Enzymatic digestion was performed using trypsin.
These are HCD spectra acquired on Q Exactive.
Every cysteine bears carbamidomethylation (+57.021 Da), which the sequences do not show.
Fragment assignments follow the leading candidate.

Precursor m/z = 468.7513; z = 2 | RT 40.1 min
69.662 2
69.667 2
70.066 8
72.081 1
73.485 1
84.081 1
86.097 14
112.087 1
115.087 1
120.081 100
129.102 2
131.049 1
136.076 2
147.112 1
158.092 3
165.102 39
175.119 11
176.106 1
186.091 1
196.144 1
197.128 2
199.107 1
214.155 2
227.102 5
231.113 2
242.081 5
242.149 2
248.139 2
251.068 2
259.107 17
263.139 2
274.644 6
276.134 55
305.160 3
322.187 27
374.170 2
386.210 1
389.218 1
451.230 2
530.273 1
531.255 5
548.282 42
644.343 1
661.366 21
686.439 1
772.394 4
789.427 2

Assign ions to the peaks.
175.12: y1, 322.19: y2, 451.23: y3, 548.28: y4, 274.64: y4²⁺, 661.37: y5, 789.43: y6, 276.13: b2, 389.22: b3, 158.09: y1-NH3, 305.16: y2-NH3, 530.27: y4-H2O, 531.26: y4-NH3, 644.34: y5-NH3, 772.39: y6-NH3, 386.21: y6-H2O²⁺, 259.11: b2-NH3, 248.14: a2, 199.11: internal-PE-CO, 214.16: internal-QI-CO, 227.10: internal-PE, 242.15: internal-QI, 374.17: internal-PEF, 70.07: P immonium, 86.10: L/I immonium, 112.09: R-NH3 immonium, 120.08: F immonium

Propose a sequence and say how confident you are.
FQIPEFR, near certain

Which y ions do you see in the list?
y1, y2, y3, y4, y5 and y6.

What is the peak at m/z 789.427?
Peak m/z 789.427 -> y6: the last 6 residues (QIPEFR), charge 1+.